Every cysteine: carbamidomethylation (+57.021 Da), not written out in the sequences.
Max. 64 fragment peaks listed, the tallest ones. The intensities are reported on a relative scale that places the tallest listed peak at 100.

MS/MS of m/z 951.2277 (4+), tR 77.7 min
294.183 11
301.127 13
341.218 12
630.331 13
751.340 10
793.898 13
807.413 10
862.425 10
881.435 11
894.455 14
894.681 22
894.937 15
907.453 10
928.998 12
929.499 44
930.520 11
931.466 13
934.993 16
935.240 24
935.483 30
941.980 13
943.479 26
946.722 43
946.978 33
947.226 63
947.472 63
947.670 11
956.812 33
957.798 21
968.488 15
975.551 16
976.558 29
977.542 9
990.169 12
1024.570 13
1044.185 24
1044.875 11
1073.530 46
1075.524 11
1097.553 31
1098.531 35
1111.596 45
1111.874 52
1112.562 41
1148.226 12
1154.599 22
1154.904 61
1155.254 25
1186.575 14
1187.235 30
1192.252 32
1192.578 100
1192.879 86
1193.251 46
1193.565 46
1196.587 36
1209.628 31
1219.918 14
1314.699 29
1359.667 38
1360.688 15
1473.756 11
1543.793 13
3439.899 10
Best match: LLNENSYVPREAGSQKDENLALYVENQFREFK with an M+1 precursor [tentative, 55%] or LLNEN[Deamidated]SYVPREAGSQKDENLALYVENQFREFK [speculative, 20%] or LLNENSYVPREAGSQ[Deamidated]KDENLALYVENQFREFK [speculative, 10%]
Protein match: Transferrin receptor protein 1 (TFRC, P02786)
Protein positions: 146-177
Assignments for the first candidate:
294.183	y2
341.218	b3
941.980	y15-NH3^2
946.722	precursor-NH3^4
946.978	precursor-NH3^4 isotope
947.226	precursor-NH3^4 2nd isotope
947.472	precursor-NH3^4 3rd isotope
956.812	y24^3
968.488	y7
1044.185	y26^3
1097.553	y8
1192.252	y30^3
1192.578	y30^3 isotope
1196.587	y9
1359.667	y10
1543.793	y12

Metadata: Derived from Homo sapiens. Experimental condition: strain: U2OS; treatment: hydroxyurea; time: 24 h; extract: His10-SUMO-2 conjugate purification (denaturing). Proteins were proteolysed with trypsin. Fragmentation was done with HCD.